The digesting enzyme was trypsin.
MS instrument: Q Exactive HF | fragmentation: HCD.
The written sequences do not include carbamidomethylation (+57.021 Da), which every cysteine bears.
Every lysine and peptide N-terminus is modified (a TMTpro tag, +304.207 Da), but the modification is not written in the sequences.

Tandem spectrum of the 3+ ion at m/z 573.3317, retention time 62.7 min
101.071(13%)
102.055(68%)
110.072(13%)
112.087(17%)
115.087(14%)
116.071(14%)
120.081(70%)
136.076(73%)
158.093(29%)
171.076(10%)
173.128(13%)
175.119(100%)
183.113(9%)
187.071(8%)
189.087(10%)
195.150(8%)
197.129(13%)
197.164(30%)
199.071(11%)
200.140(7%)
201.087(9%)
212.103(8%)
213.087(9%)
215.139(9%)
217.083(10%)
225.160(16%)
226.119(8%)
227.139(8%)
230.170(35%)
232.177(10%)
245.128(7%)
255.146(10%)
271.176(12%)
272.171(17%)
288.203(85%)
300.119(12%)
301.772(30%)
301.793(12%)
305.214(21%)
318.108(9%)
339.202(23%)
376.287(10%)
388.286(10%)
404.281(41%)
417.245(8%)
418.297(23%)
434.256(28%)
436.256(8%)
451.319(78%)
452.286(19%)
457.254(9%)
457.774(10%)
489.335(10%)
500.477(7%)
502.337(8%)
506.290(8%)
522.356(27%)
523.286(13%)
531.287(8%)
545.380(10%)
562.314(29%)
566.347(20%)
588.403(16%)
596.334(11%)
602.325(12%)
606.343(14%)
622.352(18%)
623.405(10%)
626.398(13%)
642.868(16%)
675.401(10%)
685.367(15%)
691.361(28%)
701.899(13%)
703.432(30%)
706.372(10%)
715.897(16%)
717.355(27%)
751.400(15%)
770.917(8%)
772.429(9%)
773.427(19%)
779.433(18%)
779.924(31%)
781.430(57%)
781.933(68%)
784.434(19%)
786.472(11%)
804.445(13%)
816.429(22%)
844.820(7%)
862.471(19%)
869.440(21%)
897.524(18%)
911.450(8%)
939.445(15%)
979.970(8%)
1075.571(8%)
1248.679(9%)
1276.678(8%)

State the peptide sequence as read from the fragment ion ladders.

Precursor m/z = 573.3317, charge = 3+, neutral mass = 1716.973 Da.

The y ladder begins at 19.018 (water plus a proton) and is read from the C-terminus:
y1 175.119: +156.101 = R
y2 288.203: +113.084 = L/I
y3 417.245: +129.042 = E
The whole peptide (MH+) lies 1300.74 above the last y ion, matching a gap (residues unknown)

The b ladder begins at 1.007 (a proton) and is read from the N-terminus:
b1 434.256: +433.249 = E with the terminal +304.21
b2 562.314: +128.058 = Q
b3 675.401: +113.087 = L/I
b4 804.445: +129.044 = E

Given the precursor mass, the b ion at 804.445 and the y ion at 417.245 break bonds that are 497.30 apart: a gap (residues unknown)

Putting the steps together: EQLE(497.30 Da)ELR. This is not a full sequence. L = Leu or Ile.

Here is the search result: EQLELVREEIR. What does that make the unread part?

LVRE accounts for the 497.30 gap (calc. 497.296).
Total: 1716.969 Da calculated, 1716.973 Da from the precursor.

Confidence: 99%
Fragment assignments: [(175.119, "y1"), (288.203, "y2"), (417.245, "y3"), (457.774, "y7(2+)"), (642.868, "y10(2+)"), (434.256, "b1"), (562.314, "b2"), (675.401, "b3"), (804.445, "b4"), (715.897, "b9(2+)"), (772.429, "b10(2+)"), (158.093, "y1-NH3"), (271.176, "y2-NH3"), (685.367, "y5-NH3"), (784.434, "y6-NH3"), (897.524, "y7-NH3"), (101.071, "Q immonium"), (102.055, "E immonium"), (112.087, "R-NH3 immonium"), (305.214, "cleaved tag")]